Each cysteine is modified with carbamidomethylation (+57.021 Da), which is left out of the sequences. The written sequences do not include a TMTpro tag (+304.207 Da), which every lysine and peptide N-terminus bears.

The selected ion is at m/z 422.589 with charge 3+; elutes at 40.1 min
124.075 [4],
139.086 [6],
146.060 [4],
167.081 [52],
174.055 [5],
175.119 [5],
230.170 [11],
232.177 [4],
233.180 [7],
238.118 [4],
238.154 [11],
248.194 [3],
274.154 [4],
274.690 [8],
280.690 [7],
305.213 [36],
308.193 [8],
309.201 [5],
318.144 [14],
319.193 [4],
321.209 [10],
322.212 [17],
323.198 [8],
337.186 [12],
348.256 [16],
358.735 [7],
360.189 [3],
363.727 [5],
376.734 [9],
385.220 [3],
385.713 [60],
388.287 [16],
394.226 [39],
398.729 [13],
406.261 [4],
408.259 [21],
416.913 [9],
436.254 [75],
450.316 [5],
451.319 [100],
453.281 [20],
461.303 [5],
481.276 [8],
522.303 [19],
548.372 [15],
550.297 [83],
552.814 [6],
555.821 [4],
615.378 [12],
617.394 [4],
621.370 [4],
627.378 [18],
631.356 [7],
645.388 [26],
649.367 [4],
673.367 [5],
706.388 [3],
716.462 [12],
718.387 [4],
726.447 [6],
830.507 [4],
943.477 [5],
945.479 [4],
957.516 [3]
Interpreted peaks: 274.690 [y2++], 305.213 [tag ion], 408.259 [a1+], 416.913 [prec-NH3+++], 436.254 [b1+], 451.319 [y1+], 548.372 [y2+], 718.387 [b5+], 830.507 [y6+]
Assignment: MAGGPPK
Confidence: favoured, 80%
Precursor neutral mass: 1264.745 Da

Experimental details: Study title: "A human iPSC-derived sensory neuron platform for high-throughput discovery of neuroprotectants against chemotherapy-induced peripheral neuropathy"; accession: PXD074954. In terms of species, the sample is from Homo sapiens. Conditions of this sample: run type: fraction series; extract: Fe-NTA phosphopeptide enrichment; fraction: 7. The digesting enzyme was trypsin. Mass spectrometer: Orbitrap Ascend. Fragmentation method: HCD.